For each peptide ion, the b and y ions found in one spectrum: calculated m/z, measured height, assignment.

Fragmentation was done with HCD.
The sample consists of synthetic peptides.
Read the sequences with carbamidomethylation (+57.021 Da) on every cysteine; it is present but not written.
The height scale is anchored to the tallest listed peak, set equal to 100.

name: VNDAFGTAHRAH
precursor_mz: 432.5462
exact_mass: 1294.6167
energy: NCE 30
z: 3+
mz: [156.077, 214.119, 227.114, 296.159, 329.146, 346.683, 375.194, 383.215, 448.728, 484.246, 520.274, 541.760, 591.311, 598.781, 692.359, 749.380, 896.449]
int: [40, 25, 14, 9, 9, 8, 64, 29, 69, 50, 55, 66, 42, 78, 32, 100, 41]
label: ["y1+", "b2+", "y2+", "y5++", "b3+", "y6++", "y7++", "y3+", "y8++", "y9++", "y4+", "y10++", "y5+", "y11++", "y6+", "y7+", "y8+"]

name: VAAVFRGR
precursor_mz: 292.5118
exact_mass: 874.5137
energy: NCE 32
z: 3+
mz: [171.113, 175.119, 232.140, 242.150, 268.159, 317.693, 353.211, 388.730, 535.310, 634.378]
int: [32, 100, 47, 9, 12, 18, 65, 100, 19, 11]
label: ["b2+", "y1+", "y2+", "b3+", "y4++", "y5++", "y6++", "y7++", "y4+", "y5+"]

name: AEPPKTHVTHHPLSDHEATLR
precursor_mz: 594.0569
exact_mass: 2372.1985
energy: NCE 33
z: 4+
mz: [175.119, 201.087, 363.698, 380.200, 389.251, 421.212, 425.886, 460.288, 464.728, 471.573, 521.270, 538.278, 569.796, 583.964, 589.330, 595.632, 617.647, 618.318, 638.326, 660.345, 692.696, 706.855, 725.047, 726.389, 757.379, 806.913, 824.416, 841.416, 875.443, 925.966, 928.448, 990.014, 1038.540, 1041.532, 1138.585, 1275.644]
int: [11, 37, 17, 2, 7, 2, 12, 37, 10, 7, 11, 2, 100, 4, 30, 2, 5, 9, 24, 15, 51, 2, 69, 31, 11, 6, 2, 9, 7, 9, 24, 2, 2, 9, 44, 2]
label: ["y1+", "b2+", "y6++", "y10+++", "y3+", "y7++", "y11+++", "y4+", "y8++", "y12+++", "y9++", "y14+++", "y10++", "y15+++", "y5+", "b16+++", "y16+++", "b11++", "y11++", "y17+++", "y18+++", "y12++", "y19+++", "y6+", "y13++", "y14++", "b15++", "y7+", "y15++", "y16++", "y8+", "y17++", "y18++", "y9+", "y10+", "y11+"]

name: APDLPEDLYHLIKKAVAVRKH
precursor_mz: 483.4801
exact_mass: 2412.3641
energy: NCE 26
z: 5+
mz: [156.077, 169.097, 284.124, 303.531, 355.227, 383.924, 390.746, 397.208, 421.619, 454.793, 467.305, 494.261, 518.841, 521.660, 539.341, 545.303, 559.354, 575.383, 597.697, 610.378, 623.304, 631.925, 632.814, 640.711, 673.062, 700.454, 709.447, 710.756, 738.330, 780.484, 781.986, 896.041]
int: [46, 21, 19, 8, 2, 2, 13, 29, 6, 8, 40, 17, 4, 81, 4, 6, 37, 2, 75, 8, 6, 12, 8, 23, 100, 6, 4, 6, 15, 4, 4, 2]
label: ["y1+", "b2+", "b3+", "y8+++", "y6++", "y10+++", "y7++", "b4+", "y11+++", "y8++", "y12+++", "b5+", "y9++", "y13+++", "y4+", "b14+++", "y14+++", "y10++", "y15+++", "y5+", "b6+", "y11++", "b11++", "y16+++", "y17+++", "y12++", "y6+", "y18+++", "b7+", "y7+", "y13++", "y15++"]

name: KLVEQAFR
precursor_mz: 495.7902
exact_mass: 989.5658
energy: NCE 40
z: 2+
mz: [175.119, 242.186, 322.187, 341.255, 393.224, 521.283, 650.326, 749.394, 862.478]
int: [37, 10, 8, 4, 12, 36, 47, 100, 59]
label: ["y1+", "b2+", "y2+", "b3+", "y3+", "y4+", "y5+", "y6+", "y7+"]

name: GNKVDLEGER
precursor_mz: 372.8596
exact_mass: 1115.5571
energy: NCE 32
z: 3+
mz: [172.072, 175.119, 181.095, 304.162, 361.183, 399.235, 490.226, 514.262, 603.310, 627.346, 718.337, 817.405]
int: [3, 47, 4, 7, 100, 6, 50, 28, 8, 7, 11, 5]
label: ["b2+", "y1+", "y3++", "y2+", "y3+", "b4+", "y4+", "b5+", "y5+", "b6+", "y6+", "y7+"]

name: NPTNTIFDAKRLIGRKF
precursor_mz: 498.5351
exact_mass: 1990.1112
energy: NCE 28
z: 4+
mz: [166.086, 212.103, 313.151, 363.573, 401.916, 427.194, 445.290, 450.938, 488.633, 507.304, 509.338, 522.316, 528.241, 544.856, 560.330, 594.012, 602.370, 626.363, 641.325, 675.904, 732.446, 782.970, 839.991, 890.515]
int: [24, 9, 4, 39, 6, 2, 2, 53, 24, 2, 5, 18, 19, 19, 12, 17, 44, 27, 3, 100, 9, 6, 4, 2]
label: ["y1+", "b2+", "b3+", "y9+++", "y10+++", "b4+", "y7++", "y11+++", "y12+++", "y4+", "y8++", "y13+++", "b5+", "y9++", "y14+++", "y15+++", "y10++", "y16+++", "b6+", "y11++", "y12++", "y13++", "y14++", "y15++"]

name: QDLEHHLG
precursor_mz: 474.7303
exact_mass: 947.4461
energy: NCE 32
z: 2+
mz: [189.123, 232.124, 244.093, 296.646, 326.182, 353.188, 380.672, 410.701, 463.241, 592.284, 623.278, 705.368, 820.395]
int: [42, 6, 35, 7, 100, 22, 5, 9, 61, 38, 8, 25, 23]
label: ["y2+", "y4++", "b2+", "y5++", "y3+", "y6++", "b6++", "y7++", "y4+", "y5+", "b5+", "y6+", "y7+"]

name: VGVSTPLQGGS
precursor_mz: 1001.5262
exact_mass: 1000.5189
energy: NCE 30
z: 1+
mz: [157.097, 163.071, 256.166, 348.151, 444.245, 461.235, 558.288, 654.382, 659.336, 782.441, 839.462, 896.484]
int: [2, 2, 3, 18, 3, 3, 100, 3, 11, 4, 1, 1]
label: ["b2+", "y2+", "b3+", "y4+", "b5+", "y5+", "y6+", "b7+", "y7+", "b8+", "b9+", "b10+"]